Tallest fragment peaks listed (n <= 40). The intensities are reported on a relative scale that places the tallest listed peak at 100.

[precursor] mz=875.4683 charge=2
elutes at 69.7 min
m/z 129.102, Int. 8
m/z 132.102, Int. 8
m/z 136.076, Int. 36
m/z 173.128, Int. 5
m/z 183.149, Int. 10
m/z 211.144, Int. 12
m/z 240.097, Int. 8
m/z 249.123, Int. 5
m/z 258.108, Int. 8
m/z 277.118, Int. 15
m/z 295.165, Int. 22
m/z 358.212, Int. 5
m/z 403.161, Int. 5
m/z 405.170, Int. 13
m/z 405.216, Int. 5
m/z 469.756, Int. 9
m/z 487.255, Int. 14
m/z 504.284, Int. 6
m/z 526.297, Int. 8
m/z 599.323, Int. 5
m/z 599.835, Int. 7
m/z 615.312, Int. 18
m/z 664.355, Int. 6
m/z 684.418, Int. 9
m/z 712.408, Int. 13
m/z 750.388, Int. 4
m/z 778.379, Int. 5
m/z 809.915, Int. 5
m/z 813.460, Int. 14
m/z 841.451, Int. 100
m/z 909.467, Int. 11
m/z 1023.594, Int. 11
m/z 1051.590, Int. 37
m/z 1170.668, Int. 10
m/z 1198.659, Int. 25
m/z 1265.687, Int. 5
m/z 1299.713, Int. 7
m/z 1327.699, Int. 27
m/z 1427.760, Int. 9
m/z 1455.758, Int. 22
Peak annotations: {"132.102": "y1 +I", "295.165": "y2 +Y", "909.467": "y7", "599.323": "b5", "712.408": "b6 +L", "841.451": "b7 +E", "469.756": "b8^2+ +P", "1051.590": "b9 +L", "526.297": "b9^2+", "1198.659": "b10 +F", "599.835": "b10^2+", "1327.699": "b11 +E", "664.355": "b11^2+", "1455.758": "b12 +Q", "809.915": "b13^2+ +Y", "173.128": "a2", "684.418": "a6", "813.460": "a7", "1023.594": "a9", "1170.668": "a10", "1299.713": "a11", "1427.760": "a12", "183.149": "int PL-CO", "211.144": "int PL", "240.097": "int EQ-H2O", "249.123": "int FE-CO", "258.108": "int EQ", "277.118": "int FE", "358.212": "int PLF", "487.255": "int EPLF", "615.312": "int PLFEQ", "778.379": "int PLFEQY", "136.076": "imm. Y"}
ID: TVRQNLEPLFEQYI
Probability correct: 0.90
Other contenders: none
Mods: none; Chemical formula: C80H124N20O24; Precursor error: +7.0 ppm; Intensity explained: 92%; Bonds covered: 9 of 13; Termini: one end was not made by the enzyme; Stretches of unproven order: T1-N5

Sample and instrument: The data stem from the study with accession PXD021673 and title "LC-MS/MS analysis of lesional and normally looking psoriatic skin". The sample derives from Homo sapiens. Sample details: material: healthy skin; clinical group: healthy volunteer. Proteins were proteolysed with trypsin. Instrument: Q Exactive; fragmentation: HCD.